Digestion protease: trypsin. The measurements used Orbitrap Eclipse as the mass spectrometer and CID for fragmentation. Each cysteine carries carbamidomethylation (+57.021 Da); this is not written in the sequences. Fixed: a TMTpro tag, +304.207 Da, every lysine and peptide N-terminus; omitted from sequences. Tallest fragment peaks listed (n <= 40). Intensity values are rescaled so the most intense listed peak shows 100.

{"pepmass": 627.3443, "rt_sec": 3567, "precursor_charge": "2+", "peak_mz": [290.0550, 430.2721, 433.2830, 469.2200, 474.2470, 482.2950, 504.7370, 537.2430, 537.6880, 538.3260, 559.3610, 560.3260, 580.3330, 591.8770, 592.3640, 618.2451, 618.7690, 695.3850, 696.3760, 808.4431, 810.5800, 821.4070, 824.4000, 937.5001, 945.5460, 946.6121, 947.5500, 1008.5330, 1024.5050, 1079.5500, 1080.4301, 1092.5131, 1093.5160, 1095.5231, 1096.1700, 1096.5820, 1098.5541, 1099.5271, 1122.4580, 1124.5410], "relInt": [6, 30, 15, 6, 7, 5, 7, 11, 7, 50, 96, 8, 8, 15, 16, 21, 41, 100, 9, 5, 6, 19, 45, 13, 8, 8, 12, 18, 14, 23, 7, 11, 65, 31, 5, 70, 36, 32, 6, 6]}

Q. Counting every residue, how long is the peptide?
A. The peptide is 8 residues long.

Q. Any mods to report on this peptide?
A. No, there is none to report.

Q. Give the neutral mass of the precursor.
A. 1252.674 Da, i.e. (m/z − 1.00728) × 2.

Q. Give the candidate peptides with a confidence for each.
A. QFDELAAR (prob. 99%)

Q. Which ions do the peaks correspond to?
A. 430.2721 is y4; 433.2830 is b1; 580.3330 is b2; 695.3850 is b3; 821.4070 is y7; 824.4000 is b4; 937.5001 is b5; 1008.5330 is b6; 1079.5500 is b7

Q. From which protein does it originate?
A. Putative two-component system response regulator (KY5_2676, A0A291Q8E7), residues 148 to 155.